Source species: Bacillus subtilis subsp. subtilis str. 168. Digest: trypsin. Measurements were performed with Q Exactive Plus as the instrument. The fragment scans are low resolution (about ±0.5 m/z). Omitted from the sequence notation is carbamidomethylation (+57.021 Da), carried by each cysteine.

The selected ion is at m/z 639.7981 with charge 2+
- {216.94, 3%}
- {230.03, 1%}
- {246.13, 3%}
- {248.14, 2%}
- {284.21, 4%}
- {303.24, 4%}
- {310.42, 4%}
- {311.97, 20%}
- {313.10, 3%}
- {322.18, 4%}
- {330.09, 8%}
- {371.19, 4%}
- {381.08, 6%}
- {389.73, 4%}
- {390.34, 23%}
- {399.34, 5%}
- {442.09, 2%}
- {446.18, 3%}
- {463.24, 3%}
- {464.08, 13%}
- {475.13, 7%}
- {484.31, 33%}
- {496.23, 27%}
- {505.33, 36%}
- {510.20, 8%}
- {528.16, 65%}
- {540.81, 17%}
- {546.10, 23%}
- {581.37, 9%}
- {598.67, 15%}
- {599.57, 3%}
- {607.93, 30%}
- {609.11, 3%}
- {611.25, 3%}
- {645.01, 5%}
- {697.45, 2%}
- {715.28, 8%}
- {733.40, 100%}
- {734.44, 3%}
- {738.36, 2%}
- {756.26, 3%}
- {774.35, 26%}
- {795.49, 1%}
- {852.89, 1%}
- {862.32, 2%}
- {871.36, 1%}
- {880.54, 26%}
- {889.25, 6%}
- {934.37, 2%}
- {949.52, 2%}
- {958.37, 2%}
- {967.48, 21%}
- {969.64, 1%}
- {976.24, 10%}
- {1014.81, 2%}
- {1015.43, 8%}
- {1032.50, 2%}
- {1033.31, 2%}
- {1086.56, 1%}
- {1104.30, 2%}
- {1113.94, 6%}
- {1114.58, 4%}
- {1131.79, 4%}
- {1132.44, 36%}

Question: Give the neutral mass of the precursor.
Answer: 1277.582 Da, i.e. (m/z − 1.00728) × 2.

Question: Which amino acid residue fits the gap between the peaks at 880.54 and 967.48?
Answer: Measured gap 86.94 versus residue mass 87.03: a match to serine (S).

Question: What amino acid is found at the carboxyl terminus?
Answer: K, that is, lysine.

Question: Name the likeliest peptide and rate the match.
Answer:
1. (pyro)-QSLSM(ox)VEDSGVK [99%]

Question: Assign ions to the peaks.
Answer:
246.13 y2
284.21 a3
303.24 y3
311.97 b3
371.19 a4
381.08 b4-H2O
390.34 y4
399.34 b4
484.31 y9^2+
505.33 y5
528.16 b5-H2O
540.81 y10^2+
546.10 b5
715.28 y7-H2O
733.40 y7
734.44 y7 13C
756.26 b7-H2O
774.35 b7
880.54 y8
889.25 b8
949.52 y9-H2O
967.48 y9
976.24 b9
1015.43 b10-H2O
1114.58 b11-H2O
1132.44 b11

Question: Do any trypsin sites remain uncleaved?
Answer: None.

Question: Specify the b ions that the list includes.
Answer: b3, b4, b5, b7, b8, b9 and b11.